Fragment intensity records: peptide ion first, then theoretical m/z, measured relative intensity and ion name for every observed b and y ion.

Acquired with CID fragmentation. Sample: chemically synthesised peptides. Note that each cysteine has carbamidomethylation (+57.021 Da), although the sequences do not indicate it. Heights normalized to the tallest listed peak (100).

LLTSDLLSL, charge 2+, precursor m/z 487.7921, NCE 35
219.134	55	y2
227.175	15	b2
328.223	6	b3
332.218	30	y3
415.255	7	b4
445.302	23	y4
530.282	13	b5
560.329	3	y5
643.366	33	b6
647.361	4	y6
748.409	10	y7
756.450	100	b7
843.482	52	b8
861.493	4	y8

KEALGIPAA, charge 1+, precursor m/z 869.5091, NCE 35
258.145	2	y3
329.182	1	b3
371.229	3	y4
428.250	3	y5
442.266	3	b4
499.287	4	b5
541.334	3	y6
612.372	100	y7
709.424	3	b7
741.414	1	y8
780.461	12	b8

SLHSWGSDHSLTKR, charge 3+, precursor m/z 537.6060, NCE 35
152.111	1	y2(2+)
175.119	6	y1
201.123	4	b2
213.111	1	b4(2+)
259.176	1	y4(2+)
302.692	4	y5(2+)
303.214	2	y2
306.150	1	b5(2+)
338.182	17	b3
371.222	43	y6(2+)
378.177	1	b7(2+)
404.262	9	y3
425.214	8	b4
428.735	3	y7(2+)
435.691	1	b8(2+)
472.251	6	y8(2+)
500.762	12	y9(2+)
504.220	11	b9(2+)
517.346	14	y4
547.736	3	b10(2+)
593.802	31	y10(2+)
604.278	22	b11(2+)
604.378	22	y5
611.294	3	b5
637.318	100	y11(2+)
654.802	2	b12(2+)
668.315	1	b6
705.847	57	y12(2+)
718.849	7	b13(2+)
741.437	9	y6
755.347	1	b7
762.389	1	y13(2+)
856.464	1	y7
870.374	15	b8
943.496	1	y8
1000.517	1	y9
1007.433	1	b9
1094.465	1	b10
1186.596	1	y10
1207.549	1	b11
1273.628	1	y11

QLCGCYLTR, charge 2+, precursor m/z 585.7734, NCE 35
175.119	6	y1
242.150	13	b2
276.167	53	y2
385.187	49	y6(2+)
389.251	43	y3
402.181	9	b3
459.202	26	b4
465.202	100	y7(2+)
521.744	6	y8(2+)
552.314	62	y4
619.233	2	b5
712.345	23	y5
769.366	90	y6
782.296	3	b6
895.380	6	b7
929.397	48	y7
996.428	4	b8
1042.481	2	y8

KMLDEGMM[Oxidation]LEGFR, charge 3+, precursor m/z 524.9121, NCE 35
175.119	5	y1
187.117	1	b3(2+)
190.108	1	y3(2+)
254.629	2	y4(2+)
260.143	1	b2
309.152	1	b5(2+)
311.171	13	y5(2+)
322.187	8	y2
337.663	1	b6(2+)
373.227	9	b3
379.209	91	y3
384.689	64	y6(2+)
403.183	6	b7(2+)
450.209	10	y7(2+)
476.700	100	b8(2+)
478.720	13	y8(2+)
488.254	12	b4
508.251	79	y4
533.242	15	b9(2+)
543.241	6	y9(2+)
597.764	76	b10(2+)
600.755	8	y10(2+)
617.296	8	b5
621.336	84	y5
626.275	8	b11(2+)
657.297	8	y11(2+)
674.318	19	b6
699.809	7	b12(2+)
722.817	7	y12(2+)
768.371	24	y6
805.358	39	b7
899.411	1	y7
952.394	21	b8
956.433	1	y8
1065.478	3	b9
1085.475	1	y9
1200.502	1	y10
1251.542	1	b11

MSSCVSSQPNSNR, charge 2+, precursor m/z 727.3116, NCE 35
289.162	3	y2
306.112	1	b3
358.178	2	y6(2+)
376.194	4	y3
445.210	1	y8(2+)
466.142	5	b4
490.237	4	y4
494.744	1	y9(2+)
565.211	10	b5
587.290	100	y5
618.275	9	y11(2+)
652.243	1	b6
661.791	7	y12(2+)
715.348	18	y6
802.380	25	y7
867.333	19	b8
889.412	54	y8
988.481	19	y9
1078.429	5	b10
1148.511	2	y10
1165.461	2	b11
1235.543	2	y11
1279.504	1	b12

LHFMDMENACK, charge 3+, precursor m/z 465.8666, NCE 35
147.113	4	y1
246.615	12	y4(2+)
251.150	5	b2
265.133	1	b4(2+)
307.143	8	y2
311.137	7	y5(2+)
322.647	7	b5(2+)
376.657	12	y6(2+)
378.181	27	y3
388.167	21	b6(2+)
398.219	3	b3
434.170	4	y7(2+)
452.688	100	b7(2+)
492.223	99	y4
499.691	1	y8(2+)
509.710	23	b8(2+)
529.259	6	b4
545.228	12	b9(2+)
573.225	3	y9(2+)
621.266	34	y5
625.244	19	b10(2+)
641.754	1	y10(2+)
644.286	21	b5
752.307	2	y6
775.327	18	b6
867.333	1	y7
904.369	6	b7
1018.412	1	b8
1089.449	1	b9

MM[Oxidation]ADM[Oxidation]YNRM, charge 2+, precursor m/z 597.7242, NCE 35
279.083	20	b2
292.136	2	y4(2+)
306.159	13	y2
350.120	9	b3
365.654	1	y5(2+)
420.202	14	y3
423.168	2	y6(2+)
458.686	4	y7(2+)
465.147	15	b4
523.199	67	b8(2+)
532.204	32	y8(2+)
583.266	21	y4
612.183	5	b5
730.301	20	y5
775.246	5	b6
845.328	28	y6
889.289	6	b7
916.365	100	y7
1045.390	1	b8
1063.401	5	y8

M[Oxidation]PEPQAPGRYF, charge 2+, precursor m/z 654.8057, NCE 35
245.095	15	b2
320.166	2	y5(2+)
329.150	3	y2
374.138	33	b3
468.240	21	y8(2+)
471.191	1	b4
485.251	1	y3
532.762	6	y9(2+)
542.272	4	y4
572.266	21	b10(2+)
581.288	8	y10(2+)
599.249	10	b5
639.325	87	y5
670.286	16	b6
710.362	27	y6
767.339	1	b7
824.361	1	b8
838.421	3	y7
935.473	100	y8
980.462	2	b9
1064.516	7	y9
1143.525	1	b10
1161.569	2	y10